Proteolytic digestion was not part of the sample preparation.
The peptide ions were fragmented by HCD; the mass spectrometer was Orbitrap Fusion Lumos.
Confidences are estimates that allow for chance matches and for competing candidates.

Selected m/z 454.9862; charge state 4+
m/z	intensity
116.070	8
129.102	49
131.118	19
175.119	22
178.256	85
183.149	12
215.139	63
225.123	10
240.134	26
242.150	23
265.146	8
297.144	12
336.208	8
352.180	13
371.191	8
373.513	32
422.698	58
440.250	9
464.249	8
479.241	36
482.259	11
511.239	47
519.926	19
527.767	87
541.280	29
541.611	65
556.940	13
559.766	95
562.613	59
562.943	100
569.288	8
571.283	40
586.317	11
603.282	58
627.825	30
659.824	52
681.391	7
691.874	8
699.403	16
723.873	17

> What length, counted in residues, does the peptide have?
The peptide is 15 residues long.

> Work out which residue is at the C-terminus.
Arginine, R.

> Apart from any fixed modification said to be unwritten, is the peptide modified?
Yes. Modification list: oxidation on M12.

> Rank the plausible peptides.
LQEKLSPLGEEM[Oxidation]RDR
Confidence: confident

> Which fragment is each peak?
| m/z | ion |
|---|---|
| 175.12 | y1 |
| 225.12 | b2-NH3 |
| 242.15 | b2 |
| 265.15 | y4-CH4SO(2+) |
| 297.14 | y4(2+) |
| 371.19 | b3 |
| 373.51 | y9(3+) |
| 479.24 | y8-CH4SO(2+) |
| 482.26 | b4-NH3 |
| 511.24 | y8(2+) |
| 527.77 | y9-CH4SO(2+) |
| 559.77 | y9(2+) |
| 571.28 | y10-CH4SO(2+) |
| 603.28 | y10(2+) |
| 627.83 | y11-CH4SO(2+) |
| 659.82 | y11(2+) |
| 681.39 | b6-H2O |
| 691.87 | y12-CH4SO(2+) |
| 699.40 | b6 |
| 723.87 | y12(2+) |

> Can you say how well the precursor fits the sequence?
The calculated m/z is 454.9860, so the error is +0.4 ppm.

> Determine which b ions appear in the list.
b2, b3 and b6.